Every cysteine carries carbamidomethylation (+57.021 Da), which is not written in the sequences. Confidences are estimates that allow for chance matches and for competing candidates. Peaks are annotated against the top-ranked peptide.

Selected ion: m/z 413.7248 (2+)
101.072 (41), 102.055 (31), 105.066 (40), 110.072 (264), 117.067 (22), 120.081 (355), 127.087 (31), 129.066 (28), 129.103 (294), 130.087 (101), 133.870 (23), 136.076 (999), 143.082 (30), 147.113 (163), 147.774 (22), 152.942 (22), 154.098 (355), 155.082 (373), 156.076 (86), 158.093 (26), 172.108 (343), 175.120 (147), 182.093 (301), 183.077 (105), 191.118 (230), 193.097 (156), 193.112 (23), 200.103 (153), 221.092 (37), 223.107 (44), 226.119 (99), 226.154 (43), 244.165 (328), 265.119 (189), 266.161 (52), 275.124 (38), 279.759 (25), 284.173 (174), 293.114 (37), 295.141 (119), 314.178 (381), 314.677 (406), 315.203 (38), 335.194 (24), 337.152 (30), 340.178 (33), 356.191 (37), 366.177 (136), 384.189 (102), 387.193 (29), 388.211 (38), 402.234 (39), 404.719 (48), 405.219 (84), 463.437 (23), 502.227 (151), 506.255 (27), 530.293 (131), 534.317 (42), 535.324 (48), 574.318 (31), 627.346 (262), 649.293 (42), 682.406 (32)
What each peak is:
a1: 101.07
y1-18: 129.10
y1-17: 130.09
y1: 147.11
a2: 172.11
b2-18: 182.09
b2-17: 183.08
b2: 200.10
APG internal: 226.12
y2-18: 226.15
y2: 244.17
y7(2+): 314.18
y3: 315.20
b4-17: 337.15
PGASA internal: 384.19
y4: 402.23
parent-18(2+): 404.72
y6: 530.29
y7: 627.35
Rank 1: QAPGASAPK
Chance of being right: 99%
PTMs: none
Elemental formula: C35H59N11O12
Intensity explained: 37%
Bond coverage: 6 of 8
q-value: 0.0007
Protein: T-complex protein 1 subunit gamma (Os06g0538000, A0A0P0WXV6)
Residues: 532-540
Protein's organism: Oryza sativa
Residues the ladder does not order: Q1-A2, G4-A5

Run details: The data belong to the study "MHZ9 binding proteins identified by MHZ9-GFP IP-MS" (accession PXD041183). Taxonomy: Oryza sativa. Sample conditions: material: etiolated seedlings; treatment: ethylene; dose: 10 μL/L; time: 8 h ethylene, 2-day-old seedlings; extract: GFP-Trap immunoprecipitation. Cleaved with trypsin. The mass spectrometer used for acquisition was Q Exactive.